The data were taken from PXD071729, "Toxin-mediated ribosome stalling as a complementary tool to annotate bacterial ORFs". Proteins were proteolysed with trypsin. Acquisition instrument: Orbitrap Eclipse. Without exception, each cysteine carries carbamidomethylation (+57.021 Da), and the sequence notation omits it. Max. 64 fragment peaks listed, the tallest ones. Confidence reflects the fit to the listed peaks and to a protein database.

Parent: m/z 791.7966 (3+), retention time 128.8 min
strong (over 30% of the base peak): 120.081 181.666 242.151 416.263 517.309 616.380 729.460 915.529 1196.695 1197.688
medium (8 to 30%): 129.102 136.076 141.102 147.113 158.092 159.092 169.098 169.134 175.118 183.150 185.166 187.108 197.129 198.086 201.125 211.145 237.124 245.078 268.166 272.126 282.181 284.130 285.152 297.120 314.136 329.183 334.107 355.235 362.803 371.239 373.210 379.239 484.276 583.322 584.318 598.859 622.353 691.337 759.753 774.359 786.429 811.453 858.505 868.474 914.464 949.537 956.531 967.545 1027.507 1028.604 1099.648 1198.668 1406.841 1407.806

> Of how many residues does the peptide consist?
Residue count: 24.

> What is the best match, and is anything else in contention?
GALLLEDVGVPLPALGELVTGIAR, confident, 99%

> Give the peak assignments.
141.10 -> int. PA-CO, 158.09 -> y1-NH3, 169.10 -> int. PA, 169.13 -> int. VP-CO, 175.12 -> y1, 183.15 -> int. PL-CO, 197.13 -> int. VP, 201.13 -> int. VT, 211.15 -> int. PL, 242.15 -> b3, 245.08 -> int. ED, 272.13 -> int. DVG, 282.18 -> int. LPA, 355.24 -> b4, 416.26 -> y4, 517.31 -> y5, 598.86 -> y12++, 616.38 -> y6, 729.46 -> y7, 811.45 -> b8, 858.51 -> y8, 868.47 -> b9, 915.53 -> y9, 949.54 -> b10-H2O, 967.55 -> b10, 1028.60 -> y10, 1099.65 -> y11, 1196.70 -> y12, 1197.69 -> y12 13C, 1406.84 -> y14